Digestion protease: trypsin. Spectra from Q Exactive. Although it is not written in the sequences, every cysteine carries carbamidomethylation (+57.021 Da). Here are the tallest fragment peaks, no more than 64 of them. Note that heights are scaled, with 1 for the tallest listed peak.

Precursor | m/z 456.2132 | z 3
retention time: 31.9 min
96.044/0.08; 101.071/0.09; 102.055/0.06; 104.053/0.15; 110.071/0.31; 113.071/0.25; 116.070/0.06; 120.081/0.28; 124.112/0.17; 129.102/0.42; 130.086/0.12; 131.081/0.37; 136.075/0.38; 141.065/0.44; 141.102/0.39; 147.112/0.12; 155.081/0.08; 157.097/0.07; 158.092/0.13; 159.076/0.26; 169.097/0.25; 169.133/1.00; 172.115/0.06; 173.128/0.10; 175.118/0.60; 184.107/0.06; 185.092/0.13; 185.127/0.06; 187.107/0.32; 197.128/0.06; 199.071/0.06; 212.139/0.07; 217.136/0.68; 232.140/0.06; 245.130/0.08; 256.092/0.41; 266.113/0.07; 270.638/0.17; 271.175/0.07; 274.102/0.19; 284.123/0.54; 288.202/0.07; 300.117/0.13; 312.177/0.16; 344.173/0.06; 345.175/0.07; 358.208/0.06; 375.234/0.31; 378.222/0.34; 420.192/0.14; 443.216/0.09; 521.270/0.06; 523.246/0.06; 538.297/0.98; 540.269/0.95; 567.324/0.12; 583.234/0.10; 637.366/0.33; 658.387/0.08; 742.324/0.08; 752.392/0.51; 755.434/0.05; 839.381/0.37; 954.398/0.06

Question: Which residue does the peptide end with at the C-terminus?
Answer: The residue is arginine (R).

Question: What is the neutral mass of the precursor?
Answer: 1365.618 Da, where the mass equals 3 times (m/z − 1.00728).

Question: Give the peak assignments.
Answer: 175.118 [y1 +R] | 312.177 [y2 +H] | 443.216 [y3 +M] | 540.269 [y4 +P] | 270.638 [y4^2] | 742.324 [y6 +SD] | 839.381 [y7 +P] | 420.192 [y7^2] | 954.398 [y8 +D] | 245.130 [b2 +IM] | 158.092 [y1-17] | 523.246 [y4-17] | 217.136 [a2] | 284.123 [int PAD] | 300.117 [int DPS] | 583.234 [int PADPSD] | 104.053 [imm. M] | 110.071 [imm. H]

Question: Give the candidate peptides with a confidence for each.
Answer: IMPADPSDPMHR [99%]

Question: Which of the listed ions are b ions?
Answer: b2.

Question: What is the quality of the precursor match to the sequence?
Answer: +0.6 ppm, based on a calculated m/z of 456.2129.